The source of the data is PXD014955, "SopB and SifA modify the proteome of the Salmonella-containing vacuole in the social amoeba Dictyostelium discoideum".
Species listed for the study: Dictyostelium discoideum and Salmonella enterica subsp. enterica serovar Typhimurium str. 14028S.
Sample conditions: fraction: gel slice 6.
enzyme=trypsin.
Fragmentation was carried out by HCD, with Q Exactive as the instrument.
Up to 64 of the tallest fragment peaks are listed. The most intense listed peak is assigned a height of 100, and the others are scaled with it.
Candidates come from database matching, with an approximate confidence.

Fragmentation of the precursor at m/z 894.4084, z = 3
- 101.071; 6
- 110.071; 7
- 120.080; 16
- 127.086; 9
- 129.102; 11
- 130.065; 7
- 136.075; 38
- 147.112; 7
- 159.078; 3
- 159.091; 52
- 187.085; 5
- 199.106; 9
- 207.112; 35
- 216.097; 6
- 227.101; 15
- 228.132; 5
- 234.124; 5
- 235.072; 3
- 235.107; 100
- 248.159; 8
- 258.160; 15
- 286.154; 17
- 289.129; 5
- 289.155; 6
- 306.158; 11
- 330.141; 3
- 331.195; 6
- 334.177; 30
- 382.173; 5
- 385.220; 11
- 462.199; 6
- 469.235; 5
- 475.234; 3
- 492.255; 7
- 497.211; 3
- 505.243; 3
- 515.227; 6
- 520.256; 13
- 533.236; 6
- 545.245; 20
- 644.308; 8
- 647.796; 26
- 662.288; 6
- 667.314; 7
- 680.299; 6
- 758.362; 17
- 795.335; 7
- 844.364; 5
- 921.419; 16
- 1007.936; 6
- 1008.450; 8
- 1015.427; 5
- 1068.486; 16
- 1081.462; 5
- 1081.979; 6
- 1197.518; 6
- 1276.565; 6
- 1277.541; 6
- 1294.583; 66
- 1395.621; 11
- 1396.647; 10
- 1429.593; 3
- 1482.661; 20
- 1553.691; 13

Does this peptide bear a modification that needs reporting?
Yes, it carries oxidation on M9 and carbamidomethylation on C20.

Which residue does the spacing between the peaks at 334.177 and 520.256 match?
With a residue mass of 186.079, tryptophan (W) matches the gap of 186.079.

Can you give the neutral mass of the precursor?
It comes to 2680.203 Da, via (m/z − 1.00728) × 3.

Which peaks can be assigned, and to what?
235.107 b2 | 1294.583 y10 | 159.091 imm. W | 136.075 imm. Y | 207.112 a2 | 334.177 b3 | 647.796 y10 2+ | 545.245 y4 | 1482.661 y12 | 286.154 internal VW | 758.362 y6 | 120.080 imm. F | 1068.486 y8 | 921.419 y7 | 227.101 internal PE | 258.160 internal VW-CO | 520.256 b4 | 1553.691 y13 | 385.220 y3 | 1395.621 y11 | 129.102 y1-H2O | 199.106 internal TP | 248.159 y2 | 644.308 y5 | 667.314 b5 | 492.255 a4 | 110.071 imm. H | 147.112 y1 | 1276.565 y10-H2O | 1197.518 y9 | 1277.541 y10-NH3 | 1007.936 y18 2+ | 1015.427 b9 | 1081.462 y19 2+ | 235.072 internal SM(ox)

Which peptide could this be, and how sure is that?
YAVWFGGSM(ox)LASTPEFYNVC(cam)HTK (confidence 0.99)

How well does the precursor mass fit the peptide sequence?
Expected m/z 894.4103; deviation -2.1 ppm.

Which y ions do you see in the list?
y1, y2, y3, y4, y5, y6, y7, y8, y9, y10, y11, y12, y13, y18 and y19.

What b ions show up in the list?
b2, b3, b4, b5 and b9.